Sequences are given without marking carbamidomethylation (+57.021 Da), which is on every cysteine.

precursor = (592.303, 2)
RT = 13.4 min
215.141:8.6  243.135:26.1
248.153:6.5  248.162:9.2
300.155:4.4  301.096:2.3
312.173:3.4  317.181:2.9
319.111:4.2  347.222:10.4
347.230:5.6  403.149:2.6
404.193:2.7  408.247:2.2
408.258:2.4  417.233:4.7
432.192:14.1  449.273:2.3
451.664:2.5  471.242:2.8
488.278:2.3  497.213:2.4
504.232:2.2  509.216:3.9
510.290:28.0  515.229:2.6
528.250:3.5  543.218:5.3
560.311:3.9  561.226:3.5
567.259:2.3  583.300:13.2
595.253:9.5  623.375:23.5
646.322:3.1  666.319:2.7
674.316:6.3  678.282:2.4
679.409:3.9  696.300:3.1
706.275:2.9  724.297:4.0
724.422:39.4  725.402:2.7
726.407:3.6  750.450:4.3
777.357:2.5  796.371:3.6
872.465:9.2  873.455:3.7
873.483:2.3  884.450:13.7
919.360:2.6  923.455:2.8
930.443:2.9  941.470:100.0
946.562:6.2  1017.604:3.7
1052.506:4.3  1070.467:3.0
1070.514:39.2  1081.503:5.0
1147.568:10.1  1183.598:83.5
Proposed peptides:
#1 LEGCTLYVTK (99%)
Modifications: only the fixed ones | Calculated monoisotopic mass: 1182.5955 Da | Bond coverage: 8 of 9 | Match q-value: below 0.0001 | Precursor neutral mass: 1182.591 Da | Order taken from the database: T9-K10
Annotation:
215.141:8.6 [a2]  243.135:26.1 [b2]
248.153:6.5 [unknown]  248.162:9.2 [y2]
300.155:4.4 [b3]  301.096:2.3 [unknown]
312.173:3.4 [unknown]  317.181:2.9 [unknown]
319.111:4.2 [unknown]  347.222:10.4 [unknown]
347.230:5.6 [y3]  403.149:2.6 [unknown]
404.193:2.7 [unknown]  408.247:2.2 [unknown]
408.258:2.4 [unknown]  417.233:4.7 [unknown]
432.192:14.1 [int GCTL]  449.273:2.3 [unknown]
451.664:2.5 [unknown]  471.242:2.8 [y8^2]
488.278:2.3 [unknown]  497.213:2.4 [unknown]
504.232:2.2 [unknown]  509.216:3.9 [unknown]
510.290:28.0 [y4]  515.229:2.6 [unknown]
528.250:3.5 [unknown]  543.218:5.3 [b5-H2O]
560.311:3.9 [unknown]  561.226:3.5 [b5]
567.259:2.3 [unknown]  583.300:13.2 [prec-H2O^2]
595.253:9.5 [unknown]  623.375:23.5 [y5]
646.322:3.1 [a6]  666.319:2.7 [unknown]
674.316:6.3 [b6]  678.282:2.4 [unknown]
679.409:3.9 [unknown]  696.300:3.1 [unknown]
706.275:2.9 [unknown]  724.297:4.0 [unknown]
724.422:39.4 [y6]  725.402:2.7 [unknown]
726.407:3.6 [unknown]  750.450:4.3 [unknown]
777.357:2.5 [unknown]  796.371:3.6 [unknown]
872.465:9.2 [unknown]  873.455:3.7 [unknown]
873.483:2.3 [unknown]  884.450:13.7 [y7]
919.360:2.6 [unknown]  923.455:2.8 [y8-H2O]
930.443:2.9 [unknown]  941.470:100.0 [y8]
946.562:6.2 [unknown]  1017.604:3.7 [unknown]
1052.506:4.3 [y9-H2O]  1070.467:3.0 [unknown]
1070.514:39.2 [y9]  1081.503:5.0 [unknown]
1147.568:10.1 [unknown]  1183.598:83.5 [prec]

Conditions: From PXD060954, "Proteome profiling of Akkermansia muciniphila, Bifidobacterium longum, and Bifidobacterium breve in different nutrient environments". This sample is of Akkermansia muciniphila ATCC BAA-835 origin. Sample details: strain: ATCC BAA-835; treatment: monoculture; medium: BHI base medium; material: cell pellet; time: 24 h. The digestion used trypsin. Spectra were acquired on timsTOF Pro.